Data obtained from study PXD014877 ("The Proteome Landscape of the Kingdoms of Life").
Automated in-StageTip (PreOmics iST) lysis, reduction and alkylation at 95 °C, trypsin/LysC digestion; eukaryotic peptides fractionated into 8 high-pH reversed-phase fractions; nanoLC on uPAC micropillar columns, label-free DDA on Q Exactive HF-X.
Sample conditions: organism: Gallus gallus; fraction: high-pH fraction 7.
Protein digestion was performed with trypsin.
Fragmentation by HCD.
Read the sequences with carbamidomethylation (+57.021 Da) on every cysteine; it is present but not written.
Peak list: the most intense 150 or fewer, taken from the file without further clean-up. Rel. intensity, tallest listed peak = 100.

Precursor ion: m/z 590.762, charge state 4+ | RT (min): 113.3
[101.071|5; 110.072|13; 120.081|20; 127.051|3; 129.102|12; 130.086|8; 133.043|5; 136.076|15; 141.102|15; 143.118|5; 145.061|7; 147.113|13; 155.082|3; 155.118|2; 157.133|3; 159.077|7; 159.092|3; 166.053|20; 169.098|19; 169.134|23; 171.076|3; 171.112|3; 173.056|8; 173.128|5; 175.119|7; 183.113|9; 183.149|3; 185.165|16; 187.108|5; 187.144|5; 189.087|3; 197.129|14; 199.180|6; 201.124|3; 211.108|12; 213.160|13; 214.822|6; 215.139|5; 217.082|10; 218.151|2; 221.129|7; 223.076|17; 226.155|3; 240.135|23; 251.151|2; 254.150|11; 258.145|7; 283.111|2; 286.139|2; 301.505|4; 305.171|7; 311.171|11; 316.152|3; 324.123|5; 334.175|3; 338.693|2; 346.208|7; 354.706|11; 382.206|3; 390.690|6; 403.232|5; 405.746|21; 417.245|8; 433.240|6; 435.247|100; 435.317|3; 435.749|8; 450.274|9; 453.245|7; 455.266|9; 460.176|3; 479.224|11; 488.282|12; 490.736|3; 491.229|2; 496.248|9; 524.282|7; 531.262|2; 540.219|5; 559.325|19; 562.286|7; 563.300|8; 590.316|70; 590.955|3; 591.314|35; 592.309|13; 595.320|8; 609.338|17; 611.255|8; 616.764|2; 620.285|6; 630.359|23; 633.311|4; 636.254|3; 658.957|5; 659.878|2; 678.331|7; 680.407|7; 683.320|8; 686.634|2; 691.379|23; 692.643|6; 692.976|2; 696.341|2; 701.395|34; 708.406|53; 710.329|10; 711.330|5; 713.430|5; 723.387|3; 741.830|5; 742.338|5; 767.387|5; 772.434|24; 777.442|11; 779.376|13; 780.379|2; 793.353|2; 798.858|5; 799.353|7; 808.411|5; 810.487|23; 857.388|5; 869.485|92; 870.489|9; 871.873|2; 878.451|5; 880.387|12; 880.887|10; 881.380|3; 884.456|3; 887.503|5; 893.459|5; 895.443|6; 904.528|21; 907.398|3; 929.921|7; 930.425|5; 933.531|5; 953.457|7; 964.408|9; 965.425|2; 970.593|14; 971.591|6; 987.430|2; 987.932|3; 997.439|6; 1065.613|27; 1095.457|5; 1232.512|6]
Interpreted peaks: 110.072: H immonium, 129.102: y1-H2O, 130.086: y1-NH3, 133.043: C(cam) immonium, 136.076: Y immonium, 145.061: a2, 147.113: y1, 173.056: b2, 201.124: y2-NH3, 218.151: y2, 258.145: a3, 286.139: b3, 433.240: y4, 562.286: y5, 616.764: y11^2, 620.285: y16^3, 633.311: y6, 741.830: y13^2, 742.338: y13^2 isotope, 793.353: y7, 798.858: y14^2, 799.353: y14^2 isotope, 871.873: y15-NH3^2, 880.387: y15^2, 880.887: y15^2 isotope, 907.398: y8, 929.921: y16^2, 930.425: y16^2 isotope, 964.408: y9, 987.430: y17^2, 987.932: y17^2 isotope, 997.439: b9-H2O, 1095.457: y10, 1232.512: y11
Sequence: DGLTDVYNHIHMGNCAENTAK
Match confidence: 0.90
Modifications: only the fixed ones
Elemental formula: C97H150N30O35S2
Theoretical neutral mass: 2359.0321 Da
Taxon: Gallus gallus
Measured neutral mass: 2359.019 Da
Order not fixed by the main ion series: D1-G2, H9-I10, N18-T19